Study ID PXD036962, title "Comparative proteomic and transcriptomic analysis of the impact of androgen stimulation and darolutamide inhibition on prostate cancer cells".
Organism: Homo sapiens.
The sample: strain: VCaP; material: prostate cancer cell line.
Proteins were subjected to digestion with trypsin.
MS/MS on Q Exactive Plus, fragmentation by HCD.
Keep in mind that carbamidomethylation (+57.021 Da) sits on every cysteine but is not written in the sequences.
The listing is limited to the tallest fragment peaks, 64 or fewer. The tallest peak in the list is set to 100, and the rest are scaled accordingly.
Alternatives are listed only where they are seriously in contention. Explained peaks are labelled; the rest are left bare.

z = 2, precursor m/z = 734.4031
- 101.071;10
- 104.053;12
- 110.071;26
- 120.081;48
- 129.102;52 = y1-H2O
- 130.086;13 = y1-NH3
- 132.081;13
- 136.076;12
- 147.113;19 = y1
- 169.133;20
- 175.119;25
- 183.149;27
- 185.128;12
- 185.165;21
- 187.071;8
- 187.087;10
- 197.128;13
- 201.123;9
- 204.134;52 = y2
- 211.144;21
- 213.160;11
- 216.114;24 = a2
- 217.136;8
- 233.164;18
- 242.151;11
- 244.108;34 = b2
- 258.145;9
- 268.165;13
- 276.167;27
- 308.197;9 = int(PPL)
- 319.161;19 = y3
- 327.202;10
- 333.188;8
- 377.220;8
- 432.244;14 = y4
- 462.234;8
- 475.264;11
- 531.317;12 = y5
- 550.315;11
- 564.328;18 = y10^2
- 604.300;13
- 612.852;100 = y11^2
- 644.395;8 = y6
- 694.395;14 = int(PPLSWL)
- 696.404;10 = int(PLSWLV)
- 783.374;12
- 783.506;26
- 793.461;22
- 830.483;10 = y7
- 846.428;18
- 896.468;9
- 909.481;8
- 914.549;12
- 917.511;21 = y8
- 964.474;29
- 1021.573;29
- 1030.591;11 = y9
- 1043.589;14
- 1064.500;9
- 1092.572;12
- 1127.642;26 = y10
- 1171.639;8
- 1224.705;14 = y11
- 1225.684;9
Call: GWPPLSWLVIDGK
Match confidence: 0.99
Explained intensity: 42% | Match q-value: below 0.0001 | From protein: Disco-interacting protein 2 homolog A (DIP2A, Q14689) | Observed mass: 1466.792 Da